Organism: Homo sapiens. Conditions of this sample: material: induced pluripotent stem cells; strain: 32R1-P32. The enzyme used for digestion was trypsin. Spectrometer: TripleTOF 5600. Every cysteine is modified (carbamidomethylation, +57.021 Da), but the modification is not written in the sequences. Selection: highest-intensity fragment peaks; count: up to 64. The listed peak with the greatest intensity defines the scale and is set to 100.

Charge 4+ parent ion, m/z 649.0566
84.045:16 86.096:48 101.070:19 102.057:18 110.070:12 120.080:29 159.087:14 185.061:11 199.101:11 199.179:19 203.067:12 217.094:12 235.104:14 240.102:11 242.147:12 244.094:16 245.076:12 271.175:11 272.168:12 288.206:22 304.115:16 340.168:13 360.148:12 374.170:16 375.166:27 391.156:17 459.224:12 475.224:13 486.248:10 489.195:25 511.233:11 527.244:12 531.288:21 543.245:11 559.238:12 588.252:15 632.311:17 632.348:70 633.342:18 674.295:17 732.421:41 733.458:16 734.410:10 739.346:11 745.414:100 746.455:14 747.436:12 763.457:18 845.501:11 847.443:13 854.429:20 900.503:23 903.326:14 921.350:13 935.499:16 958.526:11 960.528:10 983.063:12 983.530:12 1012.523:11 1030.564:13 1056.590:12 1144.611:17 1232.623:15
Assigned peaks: 84.045 imm. E-H2O | 86.096 imm. L/I | 102.057 imm. E | 271.175 y2-NH3+ | 288.206 y2+ | 304.115 int TSD | 531.288 y4+ | 632.348 y5+ | 674.295 b6+ | 745.414 y6+ | 903.326 b8-H2O+ | 921.350 b8+ | 958.526 y8+ | 1012.523 y9-NH3+ | 1144.611 y10+
Peptide: LNEDMACSVAGITSDANVLTNELR
Reliability: very likely
Modifications: only the fixed ones
Elemental formula: C105H177N31O41S2
Error: -7.2 ppm
Source protein: Proteasome subunit alpha type-4 (PSMA4, P25789)
Residues: 68-91
Species: Homo sapiens
Neutral mass: 2592.197 Da